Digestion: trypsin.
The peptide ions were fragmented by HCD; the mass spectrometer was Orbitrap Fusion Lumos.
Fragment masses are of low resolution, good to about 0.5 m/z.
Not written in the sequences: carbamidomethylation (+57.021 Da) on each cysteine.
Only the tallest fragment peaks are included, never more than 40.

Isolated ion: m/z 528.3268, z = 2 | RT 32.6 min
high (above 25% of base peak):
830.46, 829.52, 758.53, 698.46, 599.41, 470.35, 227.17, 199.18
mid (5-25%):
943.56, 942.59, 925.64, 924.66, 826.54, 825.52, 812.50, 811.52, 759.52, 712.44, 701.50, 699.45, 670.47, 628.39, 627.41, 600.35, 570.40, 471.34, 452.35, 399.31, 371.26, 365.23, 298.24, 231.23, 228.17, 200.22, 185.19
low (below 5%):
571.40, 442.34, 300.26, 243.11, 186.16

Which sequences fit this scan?
ILAGGGKVEVI [secure]

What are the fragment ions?
mz,ion
199.18,a2+
227.17,b2+
231.23,y2+
298.24,b3+
442.34,y4-NH3+
570.40,y5-NH3+
627.41,y6-NH3+
628.39,y6-NH3+ isotope
701.50,y7+
758.53,y8+
759.52,y8+ isotope
811.52,y9-H2O+
825.52,b9+
826.54,b9+ isotope
829.52,y9+
830.46,y9+ isotope
924.66,b10+
942.59,y10+
943.56,y10+ isotope

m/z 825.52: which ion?
Identity of m/z 825.52: b9+ - the first 9 residues (ILAGGGKVE), charge 1+.

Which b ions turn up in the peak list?
b2, b3, b9 and b10.